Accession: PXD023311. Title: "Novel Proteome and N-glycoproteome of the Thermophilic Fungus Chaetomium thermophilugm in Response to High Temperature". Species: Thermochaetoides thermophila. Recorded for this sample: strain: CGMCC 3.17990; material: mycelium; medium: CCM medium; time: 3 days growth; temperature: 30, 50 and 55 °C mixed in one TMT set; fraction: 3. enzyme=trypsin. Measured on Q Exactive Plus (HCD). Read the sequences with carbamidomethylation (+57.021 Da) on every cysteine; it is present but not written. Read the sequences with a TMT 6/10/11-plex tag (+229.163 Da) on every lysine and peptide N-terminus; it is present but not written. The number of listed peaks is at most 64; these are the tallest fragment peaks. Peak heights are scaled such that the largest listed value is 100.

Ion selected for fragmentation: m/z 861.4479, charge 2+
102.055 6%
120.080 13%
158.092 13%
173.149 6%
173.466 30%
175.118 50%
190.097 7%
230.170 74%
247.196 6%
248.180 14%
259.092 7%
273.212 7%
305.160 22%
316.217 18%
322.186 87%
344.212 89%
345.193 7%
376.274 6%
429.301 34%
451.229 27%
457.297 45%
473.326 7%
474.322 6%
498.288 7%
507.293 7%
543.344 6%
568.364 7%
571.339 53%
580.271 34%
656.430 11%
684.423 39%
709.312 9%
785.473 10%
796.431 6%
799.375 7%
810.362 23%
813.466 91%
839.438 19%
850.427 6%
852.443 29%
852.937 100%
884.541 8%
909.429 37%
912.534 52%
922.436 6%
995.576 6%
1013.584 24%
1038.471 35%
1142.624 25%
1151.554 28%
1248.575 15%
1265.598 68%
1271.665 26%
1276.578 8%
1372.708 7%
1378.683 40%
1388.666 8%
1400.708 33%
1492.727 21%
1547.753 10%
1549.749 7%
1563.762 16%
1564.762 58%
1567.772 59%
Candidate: NINLEVTEEEFR
Match probability: 0.99
Molecular formula: C72[13C]4H121N18[15N]O26; Theoretical neutral mass: 1720.8835 Da; Bond coverage: 11 of 11; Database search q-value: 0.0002; Stretches of unproven order: none
Peak identities: immonium E = 102.055 | immonium F = 120.080 | y1-NH3 = 158.092 | y1 = 175.118 | whole tag = 230.170 | int EE = 259.092 | y2-NH3 = 305.160 | a1 = 316.217 | y2 = 322.186 | b1 = 344.212 | a2 = 429.301 | y3 = 451.229 | b2 = 457.297 | a3 = 543.344 | b3 = 571.339 | y4 = 580.271 | a4 = 656.430 | b4 = 684.423 | y5 = 709.312 | a5 = 785.473 | y6 = 810.362 | b5 = 813.466 | prec-H2O^2+ = 852.443 | prec-NH3^2+ = 852.937 | a6 = 884.541 | y7 = 909.429 | b6 = 912.534 | b7-H2O = 995.576 | b7 = 1013.584 | y8 = 1038.471 | b8 = 1142.624 | y9 = 1151.554 | y10-NH3 = 1248.575 | y10 = 1265.598 | b9 = 1271.665 | a10 = 1372.708 | y11 = 1378.683 | b10 = 1400.708